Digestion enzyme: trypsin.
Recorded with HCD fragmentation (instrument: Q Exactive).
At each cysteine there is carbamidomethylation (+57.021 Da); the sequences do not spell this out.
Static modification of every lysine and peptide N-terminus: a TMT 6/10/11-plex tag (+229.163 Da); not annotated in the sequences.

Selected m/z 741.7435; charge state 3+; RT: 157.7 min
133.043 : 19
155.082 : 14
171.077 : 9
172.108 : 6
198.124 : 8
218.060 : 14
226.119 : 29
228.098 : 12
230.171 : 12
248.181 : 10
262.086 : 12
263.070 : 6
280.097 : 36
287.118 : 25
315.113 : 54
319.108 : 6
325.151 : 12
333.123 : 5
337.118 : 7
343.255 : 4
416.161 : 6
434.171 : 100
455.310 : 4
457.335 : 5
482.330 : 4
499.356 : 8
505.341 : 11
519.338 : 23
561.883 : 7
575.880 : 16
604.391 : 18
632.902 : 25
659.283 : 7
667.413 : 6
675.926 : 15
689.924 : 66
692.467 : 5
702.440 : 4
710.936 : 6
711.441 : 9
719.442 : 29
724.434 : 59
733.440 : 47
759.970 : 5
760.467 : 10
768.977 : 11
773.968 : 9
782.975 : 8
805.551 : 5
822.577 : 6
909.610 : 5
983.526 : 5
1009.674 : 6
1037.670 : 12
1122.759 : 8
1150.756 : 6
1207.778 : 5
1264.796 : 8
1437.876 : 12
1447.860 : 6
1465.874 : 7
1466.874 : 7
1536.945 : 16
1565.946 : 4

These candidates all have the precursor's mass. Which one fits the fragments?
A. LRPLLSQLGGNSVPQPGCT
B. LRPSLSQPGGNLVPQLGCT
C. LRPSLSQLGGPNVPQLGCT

It's A: LRPLLSQLGGNSVPQPGCT.

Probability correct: 0.99
Fragment annotation: {"280.097": "y2", "337.118": "y3", "434.171": "y4", "659.283": "y6", "343.255": "b1", "499.356": "b2", "822.577": "b5", "909.610": "b6", "455.310": "b6²⁺", "1037.670": "b7", "519.338": "b7²⁺", "1150.756": "b8", "575.880": "b8²⁺", "1207.778": "b9", "604.391": "b9²⁺", "1264.796": "b10", "632.902": "b10²⁺", "689.924": "b11²⁺", "1465.874": "b12", "733.440": "b12²⁺", "782.975": "b13²⁺", "262.086": "y2-H2O", "319.108": "y3-H2O", "416.161": "y4-H2O", "482.330": "b2-NH3", "692.467": "b4-NH3", "805.551": "b5-NH3", "1447.860": "b12-H2O", "724.434": "b12-H2O²⁺", "773.968": "b13-H2O²⁺", "1009.674": "a7", "1122.759": "a8", "1437.876": "a12", "155.082": "int(PG)", "198.124": "int(PQ-CO)", "218.060": "int(GC)", "226.119": "int(PQ)", "315.113": "int(PGC)", "133.043": "immonium C(cam)", "230.171": "intact tag", "1466.874": "b12 iso1"}